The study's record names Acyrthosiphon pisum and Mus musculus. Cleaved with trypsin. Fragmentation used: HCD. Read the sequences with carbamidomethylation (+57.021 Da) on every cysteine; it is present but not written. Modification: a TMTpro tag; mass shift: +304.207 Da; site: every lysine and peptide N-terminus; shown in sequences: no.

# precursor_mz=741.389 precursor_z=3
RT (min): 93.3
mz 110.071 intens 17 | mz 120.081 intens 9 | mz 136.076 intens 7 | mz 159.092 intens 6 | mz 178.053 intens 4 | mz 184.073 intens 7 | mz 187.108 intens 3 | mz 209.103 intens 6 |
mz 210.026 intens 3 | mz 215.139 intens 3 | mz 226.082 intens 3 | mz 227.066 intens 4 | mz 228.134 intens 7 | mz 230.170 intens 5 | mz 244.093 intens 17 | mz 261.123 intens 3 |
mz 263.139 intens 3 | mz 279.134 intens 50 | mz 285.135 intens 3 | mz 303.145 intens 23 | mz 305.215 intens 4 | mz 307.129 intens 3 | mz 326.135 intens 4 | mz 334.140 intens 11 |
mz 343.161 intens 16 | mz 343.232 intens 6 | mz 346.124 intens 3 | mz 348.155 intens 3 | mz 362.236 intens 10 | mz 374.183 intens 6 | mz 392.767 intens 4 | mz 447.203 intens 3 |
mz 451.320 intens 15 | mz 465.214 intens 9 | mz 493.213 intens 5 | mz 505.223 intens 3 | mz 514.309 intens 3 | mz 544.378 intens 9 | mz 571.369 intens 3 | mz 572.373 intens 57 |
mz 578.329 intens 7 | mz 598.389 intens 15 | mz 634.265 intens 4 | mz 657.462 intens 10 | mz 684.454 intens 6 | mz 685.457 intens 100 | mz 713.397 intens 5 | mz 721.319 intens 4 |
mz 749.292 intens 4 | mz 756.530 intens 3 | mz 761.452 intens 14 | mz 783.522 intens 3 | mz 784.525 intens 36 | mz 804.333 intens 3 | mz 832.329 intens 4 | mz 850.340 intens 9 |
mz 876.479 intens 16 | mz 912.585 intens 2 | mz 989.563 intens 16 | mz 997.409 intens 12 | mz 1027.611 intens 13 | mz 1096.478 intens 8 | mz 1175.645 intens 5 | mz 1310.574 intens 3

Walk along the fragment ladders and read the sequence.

From precursor m/z 741.389 and charge 3+, the neutral mass comes to 2221.145 Da.

y series from the C-terminal end, starting value H2O + H+ (19.018):
y2 303.145: +284.127 = perhaps F + H (order unknown)
y3 374.183: +71.038 = A
y4 505.223: +131.040 = M
y5 634.265: +129.042 = E
y6 749.292: +115.027 = D
y7 850.340: +101.048 = T
y8 997.409: +147.069 = F
y9 1096.478: +99.069 = V
y11 1310.574: +214.096 = perhaps D + V (order unknown)
The gap from the last y ion to the whole peptide (MH+) is 911.58, which corresponds to a gap of unknown composition

b ladder, read from the N-terminal end, beginning with a proton (1.007):
b1 362.236: +361.229 = G with the terminal +304.21
b3 572.373: +210.137 = perhaps L/I + P (order unknown)
b4 685.457: +113.084 = L/I
b5 784.525: +99.068 = V
b6 912.585: +128.060 = Q
b7 1027.611: +115.026 = D

Across the two ladders, b 1027.611 to the complement of y 1096.478: 99.07 = V

Reading, N- to C-terminus: G(210.137 Da)LVQDVVFTDEMA(284.127 Da) (unresolved stretches are given as masses). L is written for L/I.

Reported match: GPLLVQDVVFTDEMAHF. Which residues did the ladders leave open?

- PL: calculated 210.137, observed 210.137
- HF: calculated 284.127, observed 284.127
The whole peptide comes to 2221.141 Da, against 2221.145 measured.

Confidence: confident
Annotated peaks:
  685.457 b4+
  572.373 b3+
  784.525 b5+
  303.145 y2+
  110.071 Imm-H
  244.093 int(QD)
  343.161 int(VQD)
  1027.611 b7+
  997.409 y8+
  362.236 b1+
  657.462 a4+
  120.081 Imm-F
  850.340 y7+
  544.378 a3+
  1096.478 y9+
  228.134 int(VQ)
  374.183 y3+
  209.103 int(AH)
  749.292 y6+
  305.215 whole tag
  634.265 y5+
  832.329 y7-H2O+
  285.135 y2-H2O+
  505.223 y4+
  1310.574 y11+
  346.124 int(TDE)
  756.530 a5+
  912.585 b6+